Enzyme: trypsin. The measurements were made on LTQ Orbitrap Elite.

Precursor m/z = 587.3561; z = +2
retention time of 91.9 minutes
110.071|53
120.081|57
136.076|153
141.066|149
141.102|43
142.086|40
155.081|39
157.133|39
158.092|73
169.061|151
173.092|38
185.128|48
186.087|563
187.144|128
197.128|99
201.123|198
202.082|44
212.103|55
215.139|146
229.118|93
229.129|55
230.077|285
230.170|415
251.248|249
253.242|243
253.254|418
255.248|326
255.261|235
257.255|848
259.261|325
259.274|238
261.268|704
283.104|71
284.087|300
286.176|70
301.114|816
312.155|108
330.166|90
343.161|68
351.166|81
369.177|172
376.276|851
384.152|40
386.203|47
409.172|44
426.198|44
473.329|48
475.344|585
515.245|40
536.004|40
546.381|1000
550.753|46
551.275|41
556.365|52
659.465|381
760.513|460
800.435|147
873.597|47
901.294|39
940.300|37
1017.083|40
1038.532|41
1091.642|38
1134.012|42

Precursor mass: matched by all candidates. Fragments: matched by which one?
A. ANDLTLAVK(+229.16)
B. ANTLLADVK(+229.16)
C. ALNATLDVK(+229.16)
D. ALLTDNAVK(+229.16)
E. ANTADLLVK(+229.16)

It is A, ANDLTLAVK(+229.16).

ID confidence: 99%
Identified fragments:
157.133,internal LA-CO
158.092,a2
169.061,b2-NH3
185.128,internal LA
186.087,b2
187.144,internal LT-CO
197.128,internal LT-H2O
201.123,internal DL-CO
202.082,internal ND-CO
215.139,internal LT
229.118,internal DL
230.077,internal ND
230.170,intact tag
283.104,b3-H2O
284.087,b3-NH3
286.176,internal TLA
301.114,b3
312.155,internal DLT-H2O
330.166,internal DLT
343.161,internal NDL
376.276,y1
475.344,y2
515.245,b5
546.381,y3
659.465,y4
760.513,y5
873.597,y6